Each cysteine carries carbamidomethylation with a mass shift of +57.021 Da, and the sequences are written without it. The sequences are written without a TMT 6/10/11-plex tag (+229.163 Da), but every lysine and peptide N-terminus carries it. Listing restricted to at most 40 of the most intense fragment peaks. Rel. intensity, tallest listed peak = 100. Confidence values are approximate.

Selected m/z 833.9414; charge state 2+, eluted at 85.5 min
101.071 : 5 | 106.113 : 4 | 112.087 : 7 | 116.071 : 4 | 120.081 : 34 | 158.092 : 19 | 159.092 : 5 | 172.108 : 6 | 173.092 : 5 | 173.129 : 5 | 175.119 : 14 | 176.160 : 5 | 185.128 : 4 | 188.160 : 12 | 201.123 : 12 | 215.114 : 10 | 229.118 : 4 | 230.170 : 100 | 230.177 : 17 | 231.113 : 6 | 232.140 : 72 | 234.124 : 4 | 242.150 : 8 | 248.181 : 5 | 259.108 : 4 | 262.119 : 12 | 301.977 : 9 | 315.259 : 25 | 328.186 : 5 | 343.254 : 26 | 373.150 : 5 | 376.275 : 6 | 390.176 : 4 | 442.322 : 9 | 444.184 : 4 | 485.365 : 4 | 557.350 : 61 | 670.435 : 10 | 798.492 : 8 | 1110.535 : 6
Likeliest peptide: IVDIQFNFNDGR (0.98)
Formula: C72[13C]4H116N19[15N]O22 | Error: +0.3 ppm | Cleavages seen: 7 of 11
Assigned peaks: [(230.170, "cleaved tag"), (232.140, "y2"), (557.350, "b3"), (120.081, "Imm-F"), (343.254, "b1"), (315.259, "a1"), (158.092, "y1-NH3"), (175.119, "y1"), (201.123, "internal DI-CO"), (262.119, "internal FN"), (670.435, "b4"), (215.114, "y2-NH3"), (442.322, "b2"), (242.150, "internal IQ"), (798.492, "b5"), (112.087, "Imm-R-NH3"), (1110.535, "y9"), (101.071, "Imm-Q"), (328.186, "internal VDI"), (229.118, "internal DI"), (444.184, "y4-NH3"), (390.176, "internal QFN"), (234.124, "internal FN-CO")]

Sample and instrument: Species of origin: Drosophila melanogaster. Recorded for this sample: material: whole embryos; time: 3-5 h after egg laying (post-MZT); extract: iPOND streptavidin pull-down of EdU-labelled nascent chromatin; multiplexed conditions: EdU pulse and thymidine chase replicates. The peptides result from digestion with trypsin. Tandem mass spectra were obtained by HCD.